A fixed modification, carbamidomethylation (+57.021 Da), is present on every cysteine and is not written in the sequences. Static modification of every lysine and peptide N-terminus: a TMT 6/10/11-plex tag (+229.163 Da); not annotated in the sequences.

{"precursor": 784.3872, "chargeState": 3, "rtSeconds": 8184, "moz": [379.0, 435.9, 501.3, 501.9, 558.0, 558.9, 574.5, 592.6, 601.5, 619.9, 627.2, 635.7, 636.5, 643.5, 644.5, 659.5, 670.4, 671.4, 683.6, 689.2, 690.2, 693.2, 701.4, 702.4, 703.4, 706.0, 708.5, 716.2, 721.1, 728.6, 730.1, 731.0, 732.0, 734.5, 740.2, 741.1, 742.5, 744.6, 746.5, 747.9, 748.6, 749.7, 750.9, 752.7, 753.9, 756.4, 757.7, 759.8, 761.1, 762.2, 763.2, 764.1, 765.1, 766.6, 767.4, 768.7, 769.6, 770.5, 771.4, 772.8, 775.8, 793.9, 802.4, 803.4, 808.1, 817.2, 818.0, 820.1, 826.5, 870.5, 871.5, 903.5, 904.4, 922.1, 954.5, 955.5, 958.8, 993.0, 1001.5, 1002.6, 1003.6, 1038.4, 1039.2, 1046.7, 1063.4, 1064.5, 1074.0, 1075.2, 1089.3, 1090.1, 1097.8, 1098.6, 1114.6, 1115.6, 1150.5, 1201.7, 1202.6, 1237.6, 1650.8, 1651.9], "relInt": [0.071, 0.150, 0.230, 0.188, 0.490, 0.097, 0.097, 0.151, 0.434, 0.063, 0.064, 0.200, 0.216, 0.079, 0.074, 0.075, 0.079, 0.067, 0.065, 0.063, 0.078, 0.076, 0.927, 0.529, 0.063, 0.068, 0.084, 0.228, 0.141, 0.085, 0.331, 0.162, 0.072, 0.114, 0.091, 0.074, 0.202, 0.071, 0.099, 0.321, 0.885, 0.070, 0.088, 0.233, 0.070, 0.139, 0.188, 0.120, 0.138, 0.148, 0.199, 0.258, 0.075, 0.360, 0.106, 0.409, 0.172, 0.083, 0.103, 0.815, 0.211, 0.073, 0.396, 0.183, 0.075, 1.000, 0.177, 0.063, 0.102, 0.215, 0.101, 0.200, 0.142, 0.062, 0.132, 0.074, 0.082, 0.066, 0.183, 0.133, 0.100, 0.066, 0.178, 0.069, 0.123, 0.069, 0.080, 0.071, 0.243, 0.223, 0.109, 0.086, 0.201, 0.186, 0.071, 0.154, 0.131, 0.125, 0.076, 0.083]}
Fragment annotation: 558.0 (b9 2+), 592.6 (b10-H2O 2+), 601.5 (b10 2+), 643.5 (b5), 701.4 (y6), 702.4 (y6 isotope), 756.4 (b6), 766.6 (b13-H2O 2+), 802.4 (y7), 803.4 (y7 isotope), 817.2 (b14-H2O 2+), 870.5 (b7), 871.5 (b7 isotope), 903.5 (y8), 904.4 (y8 isotope), 1001.5 (b8), 1002.6 (b8 isotope), 1063.4 (y9), 1064.5 (y9 isotope), 1089.3 (b19 2+), 1114.6 (b9), 1150.5 (y10), 1201.7 (b10), 1202.6 (b10 isotope), 1237.6 (y11), 1650.8 (b14), 1651.9 (b14 isotope)
Best hit: VAGADINMLSSCTTPQEATR
ID confidence: very strong, 99%
PTMs: only the fixed ones; Monoisotopic mass: 2350.1460 Da; Explained intensity: 40%; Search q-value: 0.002; From protein: Trifunctional enzyme subunit alpha, mitochondrial (Hadha, Q8BMS1); Protein positions: 99-118; Measured neutral mass: 2350.140 Da; Peptide ends: one end was not made by the enzyme; Order taken from the database: V1-D5, P15-T19

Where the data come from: Taxon: Mus musculus. The proteins had been digested by trypsin. The measurements used Orbitrap Fusion Lumos as the mass spectrometer and CID for fragmentation. Fragment m/z values are accurate only to about 0.5.